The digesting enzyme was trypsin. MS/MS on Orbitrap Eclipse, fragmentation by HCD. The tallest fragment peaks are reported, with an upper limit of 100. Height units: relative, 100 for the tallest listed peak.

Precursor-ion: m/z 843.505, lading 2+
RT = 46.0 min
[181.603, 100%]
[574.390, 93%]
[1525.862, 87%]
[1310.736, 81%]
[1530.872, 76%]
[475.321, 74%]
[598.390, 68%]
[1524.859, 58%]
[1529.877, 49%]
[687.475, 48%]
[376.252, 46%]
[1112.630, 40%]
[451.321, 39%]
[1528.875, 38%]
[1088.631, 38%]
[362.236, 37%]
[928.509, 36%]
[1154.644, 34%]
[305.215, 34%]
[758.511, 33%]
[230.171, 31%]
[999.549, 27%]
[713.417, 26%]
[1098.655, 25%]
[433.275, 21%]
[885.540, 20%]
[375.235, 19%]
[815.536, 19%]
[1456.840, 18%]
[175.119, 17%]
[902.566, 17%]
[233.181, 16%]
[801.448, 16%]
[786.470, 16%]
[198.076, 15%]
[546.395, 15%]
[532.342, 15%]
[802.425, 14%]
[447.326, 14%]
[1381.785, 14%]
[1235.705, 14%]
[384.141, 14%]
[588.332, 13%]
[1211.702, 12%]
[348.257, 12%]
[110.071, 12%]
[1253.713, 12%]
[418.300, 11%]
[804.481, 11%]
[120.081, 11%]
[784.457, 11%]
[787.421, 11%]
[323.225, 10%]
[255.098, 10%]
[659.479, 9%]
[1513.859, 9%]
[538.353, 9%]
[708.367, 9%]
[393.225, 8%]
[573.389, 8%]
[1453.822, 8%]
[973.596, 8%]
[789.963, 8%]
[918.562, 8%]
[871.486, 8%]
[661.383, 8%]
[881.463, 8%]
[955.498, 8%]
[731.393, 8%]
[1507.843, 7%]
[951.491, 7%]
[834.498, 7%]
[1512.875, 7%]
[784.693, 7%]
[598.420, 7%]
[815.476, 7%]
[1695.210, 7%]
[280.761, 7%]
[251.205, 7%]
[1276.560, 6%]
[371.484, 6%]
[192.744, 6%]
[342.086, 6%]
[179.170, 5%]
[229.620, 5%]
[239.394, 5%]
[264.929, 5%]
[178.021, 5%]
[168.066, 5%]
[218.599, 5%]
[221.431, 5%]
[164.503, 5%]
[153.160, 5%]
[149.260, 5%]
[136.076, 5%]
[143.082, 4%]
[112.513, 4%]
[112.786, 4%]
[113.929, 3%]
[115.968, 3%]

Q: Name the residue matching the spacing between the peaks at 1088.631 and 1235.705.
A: Observed difference: 147.074. Matching residue: phenylalanine (F). Residue mass: 147.068.

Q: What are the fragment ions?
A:
- 451.321: y1 +K(+304.21)
- 598.390: y2 +F
- 713.417: y3 +D
- 784.457: y4 +A
- 871.486: y5 +S
- 928.509: y6 +G
- 999.549: y7 +A
- 1112.630: y8 +L
- 1211.702: y9 +V
- 362.236: b1 +(+304.21)-G
- 475.321: b2 +L
- 574.390: b3 +V
- 687.475: b4 +L
- 758.511: b5 +A
- 815.536: b6 +G
- 902.566: b7 +S
- 973.596: b8 +A
- 1088.631: b9 +D
- 1235.705: b10 +F
- 447.326: a2
- 546.395: a3
- 659.479: a4
- 834.498: p-H2O++
- 120.081: F immonium
- 305.215: whole tag

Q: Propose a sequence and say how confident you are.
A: (+304.21)-GLVLAGSADFK(+304.21)
Confidence in the match: 99%